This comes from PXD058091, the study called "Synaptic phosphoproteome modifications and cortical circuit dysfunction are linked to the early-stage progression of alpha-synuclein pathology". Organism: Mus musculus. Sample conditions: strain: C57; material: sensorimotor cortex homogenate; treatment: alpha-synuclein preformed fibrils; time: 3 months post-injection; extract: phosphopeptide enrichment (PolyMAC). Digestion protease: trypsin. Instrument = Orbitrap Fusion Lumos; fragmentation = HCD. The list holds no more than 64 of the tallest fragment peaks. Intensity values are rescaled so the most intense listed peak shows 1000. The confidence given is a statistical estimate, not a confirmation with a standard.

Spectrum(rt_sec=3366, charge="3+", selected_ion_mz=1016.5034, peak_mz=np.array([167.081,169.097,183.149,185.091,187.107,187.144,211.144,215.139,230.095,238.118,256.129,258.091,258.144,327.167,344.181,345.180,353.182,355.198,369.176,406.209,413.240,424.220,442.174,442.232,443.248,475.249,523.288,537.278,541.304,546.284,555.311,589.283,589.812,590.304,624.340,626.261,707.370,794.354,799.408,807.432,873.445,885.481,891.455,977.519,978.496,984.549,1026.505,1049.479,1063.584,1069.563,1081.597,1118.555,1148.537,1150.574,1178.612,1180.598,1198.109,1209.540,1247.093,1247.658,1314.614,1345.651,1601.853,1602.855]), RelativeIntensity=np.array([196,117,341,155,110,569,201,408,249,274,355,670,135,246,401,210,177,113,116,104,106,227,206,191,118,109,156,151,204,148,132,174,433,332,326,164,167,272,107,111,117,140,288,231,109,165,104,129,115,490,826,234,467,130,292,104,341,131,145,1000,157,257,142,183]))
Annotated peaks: y4 = 475.249, y5 = 546.284, y9 = 984.549, y10 = 1081.597, y10 2+ = 541.304, y12 = 1345.651, y20 2+ = 1026.505, y22 2+ = 1118.555, y24 2+ = 1247.093, b2 = 187.107, b4 = 345.180, b5 = 442.232, b6 = 555.311, y2-NH3 = 258.144, y10-H2O = 1063.584, y12-H3PO4 = 1247.658, y12-H3PO4 2+ = 624.340, y16-H3PO4 = 1601.853, y18-H3PO4 2+ = 885.481, y20-H3PO4 2+ = 977.519, y22-H3PO4 2+ = 1069.563, y24-H3PO4 2+ = 1198.109, b2-H2O = 169.097, b3-H2O = 256.129, b4-H2O = 327.167, b5-H2O = 424.220, b9-H2O = 891.455, int(PS-H2O) = 167.081, int(PI-CO) = 183.149, int(PS) = 185.091, int(PI) = 211.144, int(PC(+57.02)-CO) = 230.095, int(PC(+57.02)) = 258.091, int(PSPA) = 353.182, int(PSAV) = 355.198, int(PSPS) = 369.176, int(PC(+57.02)PS) = 442.174, int(PAPSAV) = 523.288, int(PC(+57.02)PSPS) = 626.261, y16-H3PO4 isotope = 1602.855
Candidate sequences: {"VSSAPIPC(+57.02)PSPSPAPSAVPS(+79.97)PPKNVAAEQK": "90%"}
Formula: C130H212N35O45PS
Precursor mass error: +1.6 ppm
Intensity explained: 65%
Bond coverage: 11 of 29
Source protein: BAG family molecular chaperone regulator 3 (Bag3, Q9JLV1)
Location: 371-400
Species: Mus musculus
Measured neutral mass: 3046.488 Da